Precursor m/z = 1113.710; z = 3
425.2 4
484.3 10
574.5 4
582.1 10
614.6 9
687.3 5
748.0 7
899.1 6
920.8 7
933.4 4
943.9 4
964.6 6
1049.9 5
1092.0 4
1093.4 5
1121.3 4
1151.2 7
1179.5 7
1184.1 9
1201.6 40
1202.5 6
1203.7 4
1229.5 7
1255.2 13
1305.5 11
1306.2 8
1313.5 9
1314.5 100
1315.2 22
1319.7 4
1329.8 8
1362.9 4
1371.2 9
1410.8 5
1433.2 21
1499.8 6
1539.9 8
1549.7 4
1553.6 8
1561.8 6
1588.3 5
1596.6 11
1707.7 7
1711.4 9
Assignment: MGT(+79.97)NDLPETTDDEEGDDDDDDDEDEEEAK
Reliability: probable
Other contenders: none
PTMs: phosphorylation on T3
Molecular formula: C124H184N31O73PS
Cleavages seen: 11 of 28
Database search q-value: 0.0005
Precursor neutral mass: 3338.108 Da
Peak identities:
* 425.2 = y7²⁺
* 484.3 = b4
* 582.1 = b5-NH3
* 964.6 = y8
* 1151.2 = y20²⁺
* 1179.5 = b21-H2O²⁺
* 1201.6 = y21²⁺
* 1305.5 = y23-H2O²⁺
* 1314.5 = y23²⁺
* 1371.2 = y24²⁺
* 1499.8 = b13
* 1539.9 = y13
* 1561.8 = b27²⁺
* 1588.3 = b28-H2O²⁺
* 1711.4 = y15

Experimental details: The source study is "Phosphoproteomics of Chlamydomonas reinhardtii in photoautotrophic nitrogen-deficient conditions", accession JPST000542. Conditions of this sample: organism: Chlamydomonas reinhardtii; material: cells; genotype: tar1-1 mutant; medium: photoautotrophic, nitrogen-deficient, air with 5% CO2. Digest: trypsin. Instrument: LTQ Orbitrap. Fragment tolerance: 0.5 m/z.